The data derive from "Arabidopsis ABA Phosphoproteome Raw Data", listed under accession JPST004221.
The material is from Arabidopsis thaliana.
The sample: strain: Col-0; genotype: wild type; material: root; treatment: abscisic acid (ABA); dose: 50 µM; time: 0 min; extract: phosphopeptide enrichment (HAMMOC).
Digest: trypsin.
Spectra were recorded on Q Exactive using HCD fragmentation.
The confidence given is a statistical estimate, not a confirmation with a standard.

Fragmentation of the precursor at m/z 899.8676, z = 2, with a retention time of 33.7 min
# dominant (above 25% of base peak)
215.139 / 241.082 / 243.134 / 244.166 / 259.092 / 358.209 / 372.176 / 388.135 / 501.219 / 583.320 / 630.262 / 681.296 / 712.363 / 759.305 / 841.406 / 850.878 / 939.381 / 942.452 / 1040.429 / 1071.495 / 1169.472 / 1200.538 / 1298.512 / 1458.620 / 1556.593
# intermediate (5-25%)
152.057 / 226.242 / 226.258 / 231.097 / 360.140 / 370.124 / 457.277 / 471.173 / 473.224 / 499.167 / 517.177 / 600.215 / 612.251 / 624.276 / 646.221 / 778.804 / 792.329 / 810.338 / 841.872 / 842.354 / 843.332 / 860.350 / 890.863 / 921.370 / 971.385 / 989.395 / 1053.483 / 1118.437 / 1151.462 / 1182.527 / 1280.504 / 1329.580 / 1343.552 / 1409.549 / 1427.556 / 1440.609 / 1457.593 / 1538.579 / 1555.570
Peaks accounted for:
244.166	y2
358.209	y3
457.277	y4
624.276	y5
681.296	y6
810.338	y7
939.381	y8
1040.429	y9
1169.472	y10
1298.512	y11
1427.556	y12
1556.593	y13
778.804	y13++
843.332	y14++
243.134	b2
372.176	b3
501.219	b4
630.262	b5
759.305	b6
860.350	b7
989.395	b8
1118.437	b9
1555.570	b13
583.320	y6-H3PO4
712.363	y7-H3PO4
792.329	y7-H2O
841.406	y8-H3PO4
921.370	y8-H2O
942.452	y9-H3PO4
1071.495	y10-H3PO4
1151.462	y10-H2O
1200.538	y11-H3PO4
1280.504	y11-H2O
1329.580	y12-H3PO4
1409.549	y12-H2O
1458.620	y13-H3PO4
1538.579	y13-H2O
612.251	b5-H2O
971.385	b8-H2O
1343.552	b12-H3PO4
1457.593	b13-H3PO4
215.139	a2
473.224	a4
850.878	prec-H3PO4++
890.863	prec-H2O++
231.097	ET internal
241.082	EE-H2O internal
259.092	EE internal
360.140	EET internal
370.124	EEE-H2O internal
388.135	EEE internal
517.177	EEEE internal
Match: IEEEEETEEGS(ph)VNPK [99%]
Modifications: phosphorylation on S11
Formula: C70H112N17O36P
Calculated monoisotopic mass: 1797.7194 Da
Protein: (thale cress) hypothetical protein (At1g10140, A0A178WBF3)
Position in protein: 126-140
Taxon: Arabidopsis thaliana